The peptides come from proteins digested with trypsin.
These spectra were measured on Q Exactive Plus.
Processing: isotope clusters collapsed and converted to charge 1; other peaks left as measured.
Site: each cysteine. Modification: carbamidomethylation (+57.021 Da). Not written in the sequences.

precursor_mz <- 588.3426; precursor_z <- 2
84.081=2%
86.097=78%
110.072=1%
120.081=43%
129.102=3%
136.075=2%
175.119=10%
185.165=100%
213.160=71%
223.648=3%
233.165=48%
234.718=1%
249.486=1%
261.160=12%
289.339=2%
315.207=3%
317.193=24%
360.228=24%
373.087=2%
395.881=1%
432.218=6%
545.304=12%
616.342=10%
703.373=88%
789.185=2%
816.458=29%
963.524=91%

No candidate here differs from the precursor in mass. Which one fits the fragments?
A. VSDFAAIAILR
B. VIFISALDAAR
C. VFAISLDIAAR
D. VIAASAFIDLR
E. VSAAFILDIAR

Which one? B, VIFISALDAAR.

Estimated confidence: 0.99
Fragment matches: 175.119 = y1; 317.193 = y3; 432.218 = y4; 545.304 = y5; 616.342 = y6; 703.373 = y7; 816.458 = y8; 963.524 = y9; 213.160 = b2; 360.228 = b3; 185.165 = a2; 233.165 = internal-IF-28; 261.160 = internal-IF; 86.097 = imm. L/I; 120.081 = imm. F